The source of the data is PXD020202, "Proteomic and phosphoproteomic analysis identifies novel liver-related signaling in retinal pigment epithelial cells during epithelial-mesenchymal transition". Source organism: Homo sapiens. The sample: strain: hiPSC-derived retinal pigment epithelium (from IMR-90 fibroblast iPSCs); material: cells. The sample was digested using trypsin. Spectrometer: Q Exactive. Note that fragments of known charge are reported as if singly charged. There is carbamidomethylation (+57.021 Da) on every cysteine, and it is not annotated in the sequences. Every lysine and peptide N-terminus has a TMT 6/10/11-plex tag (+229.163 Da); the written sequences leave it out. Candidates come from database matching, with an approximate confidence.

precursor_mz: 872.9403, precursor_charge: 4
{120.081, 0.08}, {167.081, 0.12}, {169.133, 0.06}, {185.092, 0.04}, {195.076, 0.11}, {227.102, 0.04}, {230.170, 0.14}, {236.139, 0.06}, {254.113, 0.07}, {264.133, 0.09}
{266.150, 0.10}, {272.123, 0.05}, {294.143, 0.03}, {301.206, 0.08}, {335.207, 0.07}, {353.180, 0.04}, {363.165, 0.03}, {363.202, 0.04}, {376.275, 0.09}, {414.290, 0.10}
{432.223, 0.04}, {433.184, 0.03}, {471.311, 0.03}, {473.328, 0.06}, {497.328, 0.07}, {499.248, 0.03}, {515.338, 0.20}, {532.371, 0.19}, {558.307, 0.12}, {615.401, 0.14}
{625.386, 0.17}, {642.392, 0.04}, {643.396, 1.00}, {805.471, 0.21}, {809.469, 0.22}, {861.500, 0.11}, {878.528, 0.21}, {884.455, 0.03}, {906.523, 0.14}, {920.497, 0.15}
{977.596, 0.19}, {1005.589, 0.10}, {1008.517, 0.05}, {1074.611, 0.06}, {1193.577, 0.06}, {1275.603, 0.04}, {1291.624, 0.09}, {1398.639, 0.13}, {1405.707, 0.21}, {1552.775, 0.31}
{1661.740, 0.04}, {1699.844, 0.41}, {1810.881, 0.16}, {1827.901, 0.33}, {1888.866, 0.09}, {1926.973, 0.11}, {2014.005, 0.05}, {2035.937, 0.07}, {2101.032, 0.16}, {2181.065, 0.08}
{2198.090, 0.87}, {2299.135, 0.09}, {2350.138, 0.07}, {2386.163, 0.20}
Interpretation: ALTQPS[Phospho]PVSTPSSVQFFLQEDDSADRK (98%)
Calculated monoisotopic mass: 3487.7278 Da
Precursor error: +1.2 ppm
Share of listed intensity explained: 75%
Cleavages seen: 18 of 26
Source protein: Anion exchange protein 2 (SLC4A2, P04920)
Protein's organism: Homo sapiens
Ion assignments:
120.081: immonium F
167.081: int. PS-H2O
185.092: int. PS
230.170: cleaved tag
254.113: int. PSS-H2O
272.123: int. PSS
301.206: b1
376.275: y1
414.290: b2
497.328: b3-H2O
499.248: int. PSSVQ
515.338: b3
532.371: y2
615.401: a4
625.386: b4-H2O
643.396: b4
805.471: y5
809.469: b6-H3PO4
906.523: b7-H3PO4
920.497: y6
1005.589: b8-H3PO4
1193.577: y19^2+
1275.603: y9-NH3
1405.707: y10
1552.775: y11
1699.844: y12
1810.881: y13-NH3
1827.901: y13
1926.973: y14
2014.005: y15
2101.032: y16
2181.065: y17-NH3
2198.090: y17
2299.135: y18
2386.163: y19